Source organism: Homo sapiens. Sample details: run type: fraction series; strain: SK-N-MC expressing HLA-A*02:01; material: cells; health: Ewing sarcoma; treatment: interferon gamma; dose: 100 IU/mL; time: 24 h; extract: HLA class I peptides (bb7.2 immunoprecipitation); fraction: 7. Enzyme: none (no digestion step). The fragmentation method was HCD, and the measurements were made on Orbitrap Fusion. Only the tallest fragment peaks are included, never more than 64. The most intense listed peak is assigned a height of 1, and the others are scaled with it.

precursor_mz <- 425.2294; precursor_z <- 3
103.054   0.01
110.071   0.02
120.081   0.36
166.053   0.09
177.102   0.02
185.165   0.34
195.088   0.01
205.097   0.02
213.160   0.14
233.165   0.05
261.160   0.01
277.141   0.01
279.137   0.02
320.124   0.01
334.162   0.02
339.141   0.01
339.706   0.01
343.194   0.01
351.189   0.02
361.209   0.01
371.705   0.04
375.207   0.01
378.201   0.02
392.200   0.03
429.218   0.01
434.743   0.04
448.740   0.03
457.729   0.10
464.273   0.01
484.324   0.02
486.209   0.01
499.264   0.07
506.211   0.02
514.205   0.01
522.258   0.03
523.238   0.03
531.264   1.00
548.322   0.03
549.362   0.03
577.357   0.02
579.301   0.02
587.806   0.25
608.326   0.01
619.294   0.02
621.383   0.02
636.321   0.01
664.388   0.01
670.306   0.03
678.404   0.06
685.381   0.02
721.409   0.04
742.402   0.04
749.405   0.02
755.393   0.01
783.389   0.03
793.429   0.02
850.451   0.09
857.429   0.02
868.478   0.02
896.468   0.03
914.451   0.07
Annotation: 166.05 (y1); 279.14 (y2); 548.32 (y4); 685.38 (y5); 343.19 (y5^2); 742.40 (y6); 371.71 (y6^2); 857.43 (y7); 429.22 (y7^2); 914.45 (y8); 457.73 (y8^2); 531.26 (y9^2); 587.81 (y10^2); 213.16 (b2); 484.32 (y4-CH4SO); 621.38 (y5-CH4SO); 678.40 (y6-CH4SO); 339.71 (y6-CH4SO^2); 793.43 (y7-CH4SO); 850.45 (y8-CH4SO); 499.26 (y9-CH4SO^2); 522.26 (y9-H2O^2); 185.17 (a2); 177.10 (internal-FG-CO); 195.09 (internal-GH); 205.10 (internal-FG); 233.17 (internal-LF-CO); 261.16 (internal-LF); 320.12 (internal-FGD); 351.19 (internal-GHR); 464.27 (internal-GHRL); 110.07 (immonium H); 120.08 (immonium F)
Suggested sequence: VLFGDGHRLIM[Oxidation]
Match confidence: 99%
Modified residues: oxidation on M11; Molecular formula: C57H92N16O15S; Precursor mass error: +1.2 ppm; Bonds covered: 9 of 10; Protein: Large ribosomal subunit protein mL53 (MRPL53, Q96EL3); Organism: Homo sapiens; Measured neutral mass: 1272.666 Da